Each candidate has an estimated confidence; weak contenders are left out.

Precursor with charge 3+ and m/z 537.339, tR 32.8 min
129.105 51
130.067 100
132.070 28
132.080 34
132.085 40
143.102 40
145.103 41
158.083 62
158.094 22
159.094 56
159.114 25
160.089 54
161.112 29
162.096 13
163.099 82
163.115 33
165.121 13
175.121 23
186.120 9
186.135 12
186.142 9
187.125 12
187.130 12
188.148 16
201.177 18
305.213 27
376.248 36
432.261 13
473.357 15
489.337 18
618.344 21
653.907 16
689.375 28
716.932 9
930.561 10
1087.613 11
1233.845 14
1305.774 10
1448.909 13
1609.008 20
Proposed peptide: [iTRAQ8plex]-ALK[iTRAQ8plex]AWSVAR, 99%
Elemental formula: C60[13C]14H124N20[15N]2O17
Theoretical neutral mass: 1608.9925 Da
Cleavages seen: 6 of 8
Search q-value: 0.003
Source protein: Albumin (ALB, P02769)
Protein's organism: Bos taurus
Neutral mass: 1608.995 Da
Stretches of unproven order: S6-A8
Peaks accounted for: 158.09 [y1-NH3], 159.09 [Imm-W], 175.12 [y1], 305.21 [whole tag], 376.25 [b1], 432.26 [y4], 489.34 [b2], 618.34 [y5], 689.38 [y6]

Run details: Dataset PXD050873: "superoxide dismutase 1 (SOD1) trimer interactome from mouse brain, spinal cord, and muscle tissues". This sample is of Mus musculus origin. The study seeks proteins that bind SOD1 oligomers (trimers) in mouse tissues. Purified SOD1 proteins were coupled to magnetic beads and used as bait in pull-downs from wild-type mouse brain, spinal cord and skeletal muscle lysates, and bound proteins were identified by mass spectrometry; the runs here cover spinal cord and skeletal muscle pull-downs with two SOD1 mutant baits. Sample conditions: genotype: wild type; material: skeletal muscle; extract: bead-bound proteins from SOD1 pull-down. Proteins were proteolysed with trypsin. Recorded on 5800 TOF/TOF.